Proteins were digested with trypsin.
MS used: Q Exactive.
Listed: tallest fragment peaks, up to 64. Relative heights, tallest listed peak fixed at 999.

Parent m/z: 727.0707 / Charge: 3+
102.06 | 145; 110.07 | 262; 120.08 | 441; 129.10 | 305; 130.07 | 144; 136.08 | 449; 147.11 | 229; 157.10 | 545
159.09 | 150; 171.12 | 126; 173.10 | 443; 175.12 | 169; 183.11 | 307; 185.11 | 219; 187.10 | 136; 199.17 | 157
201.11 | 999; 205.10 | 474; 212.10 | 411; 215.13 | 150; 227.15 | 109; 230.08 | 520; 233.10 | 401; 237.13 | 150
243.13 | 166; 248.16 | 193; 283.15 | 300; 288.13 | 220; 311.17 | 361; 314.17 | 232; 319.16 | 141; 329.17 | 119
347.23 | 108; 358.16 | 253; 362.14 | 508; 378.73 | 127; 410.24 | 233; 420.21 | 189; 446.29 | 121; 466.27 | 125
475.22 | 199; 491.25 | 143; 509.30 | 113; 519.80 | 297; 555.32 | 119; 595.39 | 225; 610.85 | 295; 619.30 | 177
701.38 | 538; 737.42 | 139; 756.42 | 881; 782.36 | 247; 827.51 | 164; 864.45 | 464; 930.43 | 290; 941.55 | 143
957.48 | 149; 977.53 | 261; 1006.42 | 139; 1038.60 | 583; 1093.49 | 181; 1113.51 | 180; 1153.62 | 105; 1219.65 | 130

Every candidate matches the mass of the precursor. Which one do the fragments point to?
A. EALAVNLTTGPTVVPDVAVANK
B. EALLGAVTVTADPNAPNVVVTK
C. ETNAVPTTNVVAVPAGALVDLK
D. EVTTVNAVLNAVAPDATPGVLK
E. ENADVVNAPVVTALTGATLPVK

The answer is EALLGAVTVTADPNAPNVVVTK, option B.

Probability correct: 0.99
Assigned peaks: {"1038.60": "y10", "519.80": "y10²⁺", "314.17": "b3", "147.11": "y1", "248.16": "y2", "827.51": "y8", "102.06": "a1", "941.55": "y9", "737.42": "b8-H2O", "378.73": "y7²⁺", "466.27": "b5-H2O", "446.29": "y4", "555.32": "b6", "347.23": "y3", "1153.62": "y11"}